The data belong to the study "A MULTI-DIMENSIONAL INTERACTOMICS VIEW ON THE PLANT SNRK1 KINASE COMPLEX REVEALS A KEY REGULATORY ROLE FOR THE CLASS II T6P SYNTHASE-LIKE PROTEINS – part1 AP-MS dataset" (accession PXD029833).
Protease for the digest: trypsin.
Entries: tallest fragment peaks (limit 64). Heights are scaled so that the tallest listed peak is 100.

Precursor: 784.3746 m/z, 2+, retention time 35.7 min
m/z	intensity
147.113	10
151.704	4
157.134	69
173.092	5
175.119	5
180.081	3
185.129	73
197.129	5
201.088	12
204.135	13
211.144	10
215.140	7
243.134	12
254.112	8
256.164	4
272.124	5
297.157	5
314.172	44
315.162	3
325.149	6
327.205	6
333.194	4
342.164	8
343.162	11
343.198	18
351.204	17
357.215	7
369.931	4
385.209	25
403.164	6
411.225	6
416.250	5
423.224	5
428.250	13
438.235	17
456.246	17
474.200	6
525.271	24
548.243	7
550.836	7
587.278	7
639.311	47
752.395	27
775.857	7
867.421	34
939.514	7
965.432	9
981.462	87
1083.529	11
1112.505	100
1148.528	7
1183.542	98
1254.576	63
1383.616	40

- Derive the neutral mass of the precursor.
  Mass (neutral) 1566.735 Da, computed as (m/z − 1.00728) × 2.

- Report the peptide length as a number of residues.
  It contains 15 residues.

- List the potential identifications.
  ALEAAMNDINSSFGK
P(correct): 0.99

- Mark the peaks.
  1112.505 (y10) | 1183.542 (y11) | 981.462 (y9) | 185.129 (b2) | 157.134 (a2) | 1254.576 (y12) | 639.311 (y6) | 314.172 (b3) | 1383.616 (y13) | 867.421 (y8) | 752.395 (y7) | 385.209 (b4) | 525.271 (y5) | 456.246 (b5) | 438.235 (y4) | 351.204 (y3) | 428.250 (a5) | 204.135 (y2) | 201.088 (internal EA) | 243.134 (internal LE) | 343.162 (internal NDI) | 147.113 (y1) | 254.112 (internal EAA-H2O) | 775.857 (parent-NH3^2+) | 357.215 (a4) | 215.140 (internal LE-CO) | 548.243 (y10-NH3^2+) | 474.200 (internal MNDI) | 403.164 (internal EAAM) | 272.124 (internal EAA) | 173.092 (internal EA-CO) | 333.194 (y3-H2O)

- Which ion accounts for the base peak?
  Ion y10 is the peak at m/z 1112.505: the last 10 residues (MNDINSSFGK), charge 1+.

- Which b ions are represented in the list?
  b2, b3, b4 and b5.